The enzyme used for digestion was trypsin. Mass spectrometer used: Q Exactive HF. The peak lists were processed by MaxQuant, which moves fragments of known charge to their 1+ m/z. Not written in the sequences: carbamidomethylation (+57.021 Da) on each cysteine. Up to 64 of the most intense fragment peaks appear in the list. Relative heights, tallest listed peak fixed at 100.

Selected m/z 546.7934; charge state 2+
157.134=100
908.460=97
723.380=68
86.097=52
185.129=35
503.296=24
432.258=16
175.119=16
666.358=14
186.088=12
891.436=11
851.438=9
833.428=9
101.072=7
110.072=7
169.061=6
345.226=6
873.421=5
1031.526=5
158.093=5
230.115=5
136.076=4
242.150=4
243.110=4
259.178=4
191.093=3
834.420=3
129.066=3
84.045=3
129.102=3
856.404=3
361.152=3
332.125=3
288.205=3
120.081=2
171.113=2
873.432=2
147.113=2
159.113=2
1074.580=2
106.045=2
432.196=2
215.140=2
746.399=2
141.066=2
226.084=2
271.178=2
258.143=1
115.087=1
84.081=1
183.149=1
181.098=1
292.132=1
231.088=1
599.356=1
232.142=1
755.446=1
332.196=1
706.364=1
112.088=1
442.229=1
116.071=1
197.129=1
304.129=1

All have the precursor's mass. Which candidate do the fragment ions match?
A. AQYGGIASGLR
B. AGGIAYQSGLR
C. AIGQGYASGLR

Result: C, AIGQGYASGLR. Matched b and y ion counts: 5 for A, 7 for B and 11 for C.

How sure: very high, 99%
Annotation: 175.119 is y1, 288.205 is y2, 345.226 is y3, 432.258 is y4, 503.296 is y5, 666.358 is y6, 723.380 is y7, 851.438 is y8, 908.460 is y9, 185.129 is b2, 242.150 is b3, 158.093 is y1-17, 271.178 is y2-17, 833.428 is y8-18, 834.420 is y8-17, 891.436 is y9-17, 157.134 is a2, 171.113 is int. IG, 186.088 is int. GQ, 243.110 is int. GQG, 258.143 is int. SGL, 292.132 is int. GYA, 84.045 is immonium Q-17, 86.097 is immonium L/I, 101.072 is immonium Q, 112.088 is immonium R-17, 136.076 is immonium Y